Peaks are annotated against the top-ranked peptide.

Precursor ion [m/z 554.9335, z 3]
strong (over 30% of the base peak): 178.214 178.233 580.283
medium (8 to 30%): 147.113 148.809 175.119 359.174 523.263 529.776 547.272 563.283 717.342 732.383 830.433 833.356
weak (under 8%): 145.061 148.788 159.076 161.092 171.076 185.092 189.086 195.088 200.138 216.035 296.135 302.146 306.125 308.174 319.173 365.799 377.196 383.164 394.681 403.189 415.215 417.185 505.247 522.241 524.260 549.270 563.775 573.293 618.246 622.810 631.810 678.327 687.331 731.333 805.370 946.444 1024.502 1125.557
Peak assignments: y6 (580.283) | y7 (717.342) | y7++ (359.174) | y8 (830.433) | y11++ (563.283) | y5 (523.263) | y1 (175.119) | b8 (833.356) | internal-HTG (296.135) | y11 (1125.557) | y12++ (631.810) | y13-NH3++ (687.331) | y10 (1024.502) | b8++ (417.185) | b9 (946.444) | y5-H2O (505.247) | y12-H2O++ (622.810) | a8 (805.370) | b2 (145.061) | y3 (319.173) | b4-H2O (383.164) | y3-NH3 (302.146) | internal-GHI (308.174)
Shortlist: {"SGQQHTGHIHGGFSGR": "99%"}
Formula: C69H103N27O22; Theoretical neutral mass: 1661.7771 Da; Precursor error: +0.9 ppm; Matched intensity: 42%; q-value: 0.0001; Neutral mass: 1661.779 Da

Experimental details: Organism of origin: Arabidopsis thaliana. Recorded for this sample: strain: Col-0; method: IP-MS, 140 min gradient, Orbitrap. Proteins were digested with trypsin. The spectra were recorded with HCD fragmentation.